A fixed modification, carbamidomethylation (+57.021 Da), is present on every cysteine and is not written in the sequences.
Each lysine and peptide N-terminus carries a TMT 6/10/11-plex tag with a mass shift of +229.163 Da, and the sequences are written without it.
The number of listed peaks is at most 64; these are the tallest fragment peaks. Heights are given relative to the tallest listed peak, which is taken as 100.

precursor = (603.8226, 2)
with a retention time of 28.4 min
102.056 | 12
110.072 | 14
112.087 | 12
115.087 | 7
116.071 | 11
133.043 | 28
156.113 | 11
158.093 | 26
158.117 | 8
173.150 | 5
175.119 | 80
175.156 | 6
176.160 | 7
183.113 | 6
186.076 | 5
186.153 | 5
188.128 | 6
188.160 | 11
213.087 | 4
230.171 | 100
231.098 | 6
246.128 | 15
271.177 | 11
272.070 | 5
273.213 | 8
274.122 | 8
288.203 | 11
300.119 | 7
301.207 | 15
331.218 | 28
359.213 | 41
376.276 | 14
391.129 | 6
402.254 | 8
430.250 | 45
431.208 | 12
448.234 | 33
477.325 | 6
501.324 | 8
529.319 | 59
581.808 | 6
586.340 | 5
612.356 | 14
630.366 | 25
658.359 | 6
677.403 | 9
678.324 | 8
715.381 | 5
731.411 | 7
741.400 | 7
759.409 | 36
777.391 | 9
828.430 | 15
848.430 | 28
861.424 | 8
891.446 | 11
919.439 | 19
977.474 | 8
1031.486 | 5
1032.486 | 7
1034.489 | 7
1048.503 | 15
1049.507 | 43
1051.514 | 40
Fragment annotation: 230.171 [cleaved tag] | 175.119 [y1] | 529.319 [b3] | 430.250 [b2] | 359.213 [b1] | 759.409 [b5] | 448.234 [y3] | 848.430 [y7] | 133.043 [imm C(cam)] | 331.218 [a1] | 158.093 [y1-NH3] | 630.366 [b4] | 919.439 [b6] | 246.128 [int CL-CO] | 612.356 [b4-H2O] | 431.208 [y3-NH3] | 102.056 [imm E] | 112.087 [imm R-NH3] | 891.446 [a6] | 288.203 [y2] | 271.177 [y2-NH3] | 777.391 [y6] | 678.324 [y5] | 274.122 [int CL] | 402.254 [a2] | 501.324 [a3] | 741.400 [b5-H2O] | 731.411 [a5] | 391.129 [int TEC] | 231.098 [int TE] | 213.087 [int TE-H2O]
Best match: EAVTECLR
Reliability: 99%
PTMs: only the fixed ones | Precursor error: +2.4 ppm | Cleavages seen: 7 of 7 | Neutral mass: 1205.631 Da | Order not shown by the fragments: none

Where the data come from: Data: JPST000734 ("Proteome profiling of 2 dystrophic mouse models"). The origin of the sample is Mus musculus. Protein cleavage by trypsin. Setup: Q Exactive, HCD.